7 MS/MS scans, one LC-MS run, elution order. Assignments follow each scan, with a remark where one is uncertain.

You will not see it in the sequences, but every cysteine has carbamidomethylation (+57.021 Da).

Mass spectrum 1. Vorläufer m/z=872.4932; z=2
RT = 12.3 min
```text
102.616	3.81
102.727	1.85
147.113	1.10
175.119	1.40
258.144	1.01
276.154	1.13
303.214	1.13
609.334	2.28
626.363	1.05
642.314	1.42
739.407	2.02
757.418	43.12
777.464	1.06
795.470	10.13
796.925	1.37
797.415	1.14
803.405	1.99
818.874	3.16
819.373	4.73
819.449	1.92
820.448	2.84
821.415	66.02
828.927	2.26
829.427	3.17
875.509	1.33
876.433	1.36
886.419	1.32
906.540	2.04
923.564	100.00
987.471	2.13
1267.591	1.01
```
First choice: no peptide assigned

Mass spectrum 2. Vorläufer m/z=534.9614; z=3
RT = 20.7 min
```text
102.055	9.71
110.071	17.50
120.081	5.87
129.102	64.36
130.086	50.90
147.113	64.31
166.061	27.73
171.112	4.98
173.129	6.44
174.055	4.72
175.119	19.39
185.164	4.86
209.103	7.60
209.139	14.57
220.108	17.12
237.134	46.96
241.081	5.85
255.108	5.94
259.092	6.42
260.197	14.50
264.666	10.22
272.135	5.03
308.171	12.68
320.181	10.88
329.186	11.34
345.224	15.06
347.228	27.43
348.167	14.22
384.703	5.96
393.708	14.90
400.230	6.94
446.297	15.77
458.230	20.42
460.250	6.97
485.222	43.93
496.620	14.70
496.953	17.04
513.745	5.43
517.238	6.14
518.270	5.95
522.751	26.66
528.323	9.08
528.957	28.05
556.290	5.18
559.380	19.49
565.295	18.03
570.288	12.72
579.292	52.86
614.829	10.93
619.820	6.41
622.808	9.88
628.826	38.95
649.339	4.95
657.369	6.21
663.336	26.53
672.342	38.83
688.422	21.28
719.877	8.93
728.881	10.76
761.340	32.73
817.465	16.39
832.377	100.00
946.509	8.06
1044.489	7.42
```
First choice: not identified

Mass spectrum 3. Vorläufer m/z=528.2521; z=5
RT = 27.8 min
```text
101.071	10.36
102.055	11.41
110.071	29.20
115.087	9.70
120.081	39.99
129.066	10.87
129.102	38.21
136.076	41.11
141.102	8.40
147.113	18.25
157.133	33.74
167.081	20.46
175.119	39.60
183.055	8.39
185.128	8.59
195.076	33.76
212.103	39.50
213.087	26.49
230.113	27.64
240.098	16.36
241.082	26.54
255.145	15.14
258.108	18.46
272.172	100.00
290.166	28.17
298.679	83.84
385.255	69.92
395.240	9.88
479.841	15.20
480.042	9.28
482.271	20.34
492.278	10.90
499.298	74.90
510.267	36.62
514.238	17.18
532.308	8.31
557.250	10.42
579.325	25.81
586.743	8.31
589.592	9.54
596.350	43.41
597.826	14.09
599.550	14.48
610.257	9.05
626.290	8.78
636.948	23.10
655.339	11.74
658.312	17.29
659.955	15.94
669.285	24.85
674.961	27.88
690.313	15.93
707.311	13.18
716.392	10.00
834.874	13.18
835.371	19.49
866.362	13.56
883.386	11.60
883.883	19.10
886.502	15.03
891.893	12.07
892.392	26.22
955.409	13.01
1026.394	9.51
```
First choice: unassigned

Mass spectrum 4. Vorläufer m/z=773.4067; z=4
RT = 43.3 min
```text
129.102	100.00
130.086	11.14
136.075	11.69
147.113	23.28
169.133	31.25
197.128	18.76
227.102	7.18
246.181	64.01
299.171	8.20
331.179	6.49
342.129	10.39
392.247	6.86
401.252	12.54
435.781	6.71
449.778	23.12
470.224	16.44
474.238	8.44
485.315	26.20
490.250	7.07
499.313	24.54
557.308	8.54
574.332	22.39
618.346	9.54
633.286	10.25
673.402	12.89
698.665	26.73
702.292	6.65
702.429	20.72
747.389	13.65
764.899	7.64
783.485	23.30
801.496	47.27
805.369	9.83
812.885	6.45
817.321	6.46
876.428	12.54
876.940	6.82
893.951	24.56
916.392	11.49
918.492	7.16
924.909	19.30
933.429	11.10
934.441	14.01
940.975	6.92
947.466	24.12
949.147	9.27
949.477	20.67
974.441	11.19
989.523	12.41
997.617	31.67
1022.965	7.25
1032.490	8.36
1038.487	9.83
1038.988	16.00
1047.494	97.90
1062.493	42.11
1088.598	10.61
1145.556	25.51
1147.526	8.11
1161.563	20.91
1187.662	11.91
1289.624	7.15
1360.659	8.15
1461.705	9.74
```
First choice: no confident match

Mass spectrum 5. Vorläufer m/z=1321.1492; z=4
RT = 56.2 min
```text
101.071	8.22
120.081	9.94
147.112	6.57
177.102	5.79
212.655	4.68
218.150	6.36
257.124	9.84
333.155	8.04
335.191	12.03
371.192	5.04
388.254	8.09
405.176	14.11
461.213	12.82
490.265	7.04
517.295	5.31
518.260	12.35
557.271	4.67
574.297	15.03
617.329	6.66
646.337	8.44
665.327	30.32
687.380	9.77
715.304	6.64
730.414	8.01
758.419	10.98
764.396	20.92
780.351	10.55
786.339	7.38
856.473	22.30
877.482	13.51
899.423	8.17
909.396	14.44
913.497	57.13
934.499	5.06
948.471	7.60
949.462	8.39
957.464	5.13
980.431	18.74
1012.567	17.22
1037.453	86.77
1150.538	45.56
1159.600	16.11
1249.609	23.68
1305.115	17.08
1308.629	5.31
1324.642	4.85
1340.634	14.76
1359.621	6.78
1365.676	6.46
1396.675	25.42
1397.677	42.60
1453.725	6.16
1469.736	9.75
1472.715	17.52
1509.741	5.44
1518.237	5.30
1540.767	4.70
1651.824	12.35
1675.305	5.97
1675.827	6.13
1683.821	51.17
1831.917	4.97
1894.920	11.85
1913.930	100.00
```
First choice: unidentified

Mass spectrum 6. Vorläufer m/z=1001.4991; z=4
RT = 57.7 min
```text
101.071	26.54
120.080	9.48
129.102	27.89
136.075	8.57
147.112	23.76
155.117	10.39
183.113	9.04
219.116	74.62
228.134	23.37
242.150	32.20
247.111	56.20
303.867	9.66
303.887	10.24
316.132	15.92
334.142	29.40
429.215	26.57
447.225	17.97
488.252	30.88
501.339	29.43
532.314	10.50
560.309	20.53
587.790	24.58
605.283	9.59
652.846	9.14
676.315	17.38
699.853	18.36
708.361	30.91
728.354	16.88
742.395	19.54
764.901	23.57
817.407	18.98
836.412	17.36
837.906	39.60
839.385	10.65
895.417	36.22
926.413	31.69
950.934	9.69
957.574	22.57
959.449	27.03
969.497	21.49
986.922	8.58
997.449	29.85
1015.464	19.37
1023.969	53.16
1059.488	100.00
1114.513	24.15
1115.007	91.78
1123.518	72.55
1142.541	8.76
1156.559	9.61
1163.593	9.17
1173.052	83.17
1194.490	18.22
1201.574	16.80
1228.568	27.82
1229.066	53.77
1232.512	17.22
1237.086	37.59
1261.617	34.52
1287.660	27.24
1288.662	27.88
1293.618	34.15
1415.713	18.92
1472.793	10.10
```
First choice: not identified

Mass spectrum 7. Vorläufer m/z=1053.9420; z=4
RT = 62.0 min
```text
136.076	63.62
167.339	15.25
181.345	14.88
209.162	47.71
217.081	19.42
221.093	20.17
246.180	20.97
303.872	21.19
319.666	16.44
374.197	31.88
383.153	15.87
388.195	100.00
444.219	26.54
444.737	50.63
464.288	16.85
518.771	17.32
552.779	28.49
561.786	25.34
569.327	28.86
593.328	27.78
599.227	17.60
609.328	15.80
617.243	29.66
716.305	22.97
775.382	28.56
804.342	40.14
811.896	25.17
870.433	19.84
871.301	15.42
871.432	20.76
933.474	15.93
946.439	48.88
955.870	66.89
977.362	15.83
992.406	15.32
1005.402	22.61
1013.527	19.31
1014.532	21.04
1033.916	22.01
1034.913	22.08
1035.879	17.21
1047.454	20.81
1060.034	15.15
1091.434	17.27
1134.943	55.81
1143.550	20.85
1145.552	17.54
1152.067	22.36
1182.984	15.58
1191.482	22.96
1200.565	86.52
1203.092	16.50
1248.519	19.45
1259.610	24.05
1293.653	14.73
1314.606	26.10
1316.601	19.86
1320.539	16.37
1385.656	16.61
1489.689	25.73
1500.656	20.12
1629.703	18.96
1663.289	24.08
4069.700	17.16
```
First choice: none found

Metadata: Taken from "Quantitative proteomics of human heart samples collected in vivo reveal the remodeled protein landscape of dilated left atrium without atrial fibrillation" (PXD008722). Organism(s): Homo sapiens. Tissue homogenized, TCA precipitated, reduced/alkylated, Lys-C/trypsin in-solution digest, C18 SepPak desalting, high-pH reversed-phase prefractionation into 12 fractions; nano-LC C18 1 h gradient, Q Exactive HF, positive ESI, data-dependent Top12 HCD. Recorded for this sample: material: right atrium biopsy; clinical group: mitral valve regurgitation; fraction: 12. Peptides were generated by digestion with trypsin. Acquired with HCD fragmentation.